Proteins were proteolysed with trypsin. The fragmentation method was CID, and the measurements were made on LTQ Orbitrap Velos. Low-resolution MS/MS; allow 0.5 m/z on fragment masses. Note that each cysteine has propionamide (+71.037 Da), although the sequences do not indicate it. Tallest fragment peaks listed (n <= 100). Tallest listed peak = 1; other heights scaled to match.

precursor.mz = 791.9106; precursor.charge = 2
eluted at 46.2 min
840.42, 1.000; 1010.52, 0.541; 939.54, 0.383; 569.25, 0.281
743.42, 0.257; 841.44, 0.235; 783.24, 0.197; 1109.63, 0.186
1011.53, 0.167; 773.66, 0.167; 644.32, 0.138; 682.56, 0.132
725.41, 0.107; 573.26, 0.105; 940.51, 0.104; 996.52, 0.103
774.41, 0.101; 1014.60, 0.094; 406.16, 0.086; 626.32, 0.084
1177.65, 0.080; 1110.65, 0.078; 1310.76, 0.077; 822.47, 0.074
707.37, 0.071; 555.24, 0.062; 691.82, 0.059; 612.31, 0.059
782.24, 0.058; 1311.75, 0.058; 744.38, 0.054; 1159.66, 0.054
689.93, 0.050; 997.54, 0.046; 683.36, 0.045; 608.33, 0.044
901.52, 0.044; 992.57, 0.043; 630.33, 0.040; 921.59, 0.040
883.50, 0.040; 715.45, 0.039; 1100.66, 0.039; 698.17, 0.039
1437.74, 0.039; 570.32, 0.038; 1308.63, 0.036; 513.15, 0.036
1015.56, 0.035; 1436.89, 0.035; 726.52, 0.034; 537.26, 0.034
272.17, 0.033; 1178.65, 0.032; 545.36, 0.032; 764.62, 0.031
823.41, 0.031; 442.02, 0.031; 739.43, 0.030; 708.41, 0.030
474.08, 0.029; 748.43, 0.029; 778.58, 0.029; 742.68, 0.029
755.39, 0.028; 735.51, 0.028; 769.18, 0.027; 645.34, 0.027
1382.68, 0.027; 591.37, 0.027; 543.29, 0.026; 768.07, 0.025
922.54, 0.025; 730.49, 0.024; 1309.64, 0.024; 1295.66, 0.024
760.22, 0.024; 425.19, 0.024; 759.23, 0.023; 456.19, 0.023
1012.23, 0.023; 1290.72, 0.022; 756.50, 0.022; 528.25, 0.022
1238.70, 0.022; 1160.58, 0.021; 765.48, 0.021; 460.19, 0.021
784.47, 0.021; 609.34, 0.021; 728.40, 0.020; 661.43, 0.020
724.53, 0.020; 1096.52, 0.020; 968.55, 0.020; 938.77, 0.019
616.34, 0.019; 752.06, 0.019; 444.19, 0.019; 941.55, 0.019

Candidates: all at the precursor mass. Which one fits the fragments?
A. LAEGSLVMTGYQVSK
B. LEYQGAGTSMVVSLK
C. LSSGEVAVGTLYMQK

Option C, LSSGEVAVGTLYMQK.

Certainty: 99%
What each peak is: 406.16 = y3, 456.19 = b5-H2O, 545.36 = a6, 555.24 = b6-H2O, 569.25 = y4, 570.32 = y4 M+1, 573.26 = b6, 616.34 = a7, 626.32 = b7-H2O, 644.32 = b7, 645.34 = b7 M+1, 725.41 = b8-H2O, 726.52 = b8-H2O M+1, 743.42 = b8, 744.38 = b8 M+1, 822.47 = y7-H2O, 840.42 = y7, 841.44 = y7 M+1, 883.50 = b10-H2O, 901.52 = b10, 939.54 = y8, 940.51 = y8 M+1, 992.57 = y9-H2O, 996.52 = b11-H2O, 997.54 = b11-H2O M+1, 1010.52 = y9, 1011.53 = y9 M+1, 1014.60 = b11, 1015.56 = b11 M+1, 1109.63 = y10, 1110.65 = y10 M+1, 1159.66 = b12-H2O, 1160.58 = b12-H2O M+1, 1177.65 = b12, 1178.65 = b12 M+1, 1238.70 = y11, 1290.72 = b13-H2O, 1295.66 = y12, 1308.63 = b13, 1309.64 = b13 M+1, 1382.68 = y13